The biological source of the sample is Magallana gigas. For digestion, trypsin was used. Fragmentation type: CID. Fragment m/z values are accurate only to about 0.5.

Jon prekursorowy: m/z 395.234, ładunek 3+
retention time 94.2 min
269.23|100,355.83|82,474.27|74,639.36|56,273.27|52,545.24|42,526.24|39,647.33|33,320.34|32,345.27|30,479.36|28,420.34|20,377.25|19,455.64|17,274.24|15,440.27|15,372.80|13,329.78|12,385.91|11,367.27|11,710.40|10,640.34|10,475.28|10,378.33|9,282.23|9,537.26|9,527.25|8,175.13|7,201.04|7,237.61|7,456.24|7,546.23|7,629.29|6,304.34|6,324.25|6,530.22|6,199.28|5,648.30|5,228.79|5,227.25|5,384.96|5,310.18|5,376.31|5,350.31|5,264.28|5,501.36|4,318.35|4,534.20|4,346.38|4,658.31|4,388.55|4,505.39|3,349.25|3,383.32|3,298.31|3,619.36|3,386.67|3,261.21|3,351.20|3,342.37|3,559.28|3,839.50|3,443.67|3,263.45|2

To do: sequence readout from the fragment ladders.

For the precursor at m/z 395.234 in charge state 3+, the neutral mass is 1182.680 Da.

Reading the y ions from the C-terminus, with water plus a proton (19.018) as the start:
y1 175.13: +156.11 = R
y3 345.27: +170.14 = a mass that would fit A + V, or G + L/I
y4 474.27: +129.00 = E
y5 545.24: +70.97 = A
y6 658.31: +113.07 = L/I
Last y -> MH+ (whole peptide): 525.38 = a stretch of undetermined residues

With a proton (1.007) as the starting point, the b ladder from the N-terminus reads:
b2 227.25: +226.24 = a mass that would fit E + P, or L/I + L/I
b3 298.31: +71.06 = A
b5 526.24: +227.93 = a mass that would fit D + L/I, or E + V, or M + P, or N + N
b6 639.36: +113.12 = L/I
b7 710.40: +71.04 = A
b8 839.50: +129.10 = E
Last b ion to whole peptide (MH+, less water): 326.18 = tentatively Y + Y

These steps get as far as [226.24 Da]A[227.93 Da]LAE[170.14 Da]R, leaving the gaps open. Read L as L or I.

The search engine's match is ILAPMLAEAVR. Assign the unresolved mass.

226.24: IL, 226.168 by calculation
227.93: PM, 228.093 by calculation
170.14: AV, 170.106 by calculation
The peptide's calculated mass is 1182.679 Da.

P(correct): 99%
Labelled peaks: 175.13: y(1), 345.27: y(3), 474.27: y(4), 545.24: y(5), 273.27: y(5)(2+), 658.31: y(6), 329.78: y(6)(2+), 479.36: y(9)(2+), 227.25: b(2), 298.31: b(3), 526.24: b(5), 639.36: b(6), 320.34: b(6)(2+), 710.40: b(7), 355.83: b(7)(2+), 839.50: b(8), 420.34: b(8)(2+), 455.64: b(9)(2+), 505.39: b(10)(2+), 377.25: b(4)-H2O, 367.27: a(4), 475.28: y(4) isotope, 527.25: b(5) isotope, 546.23: y(5) isotope, 640.34: b(6) isotope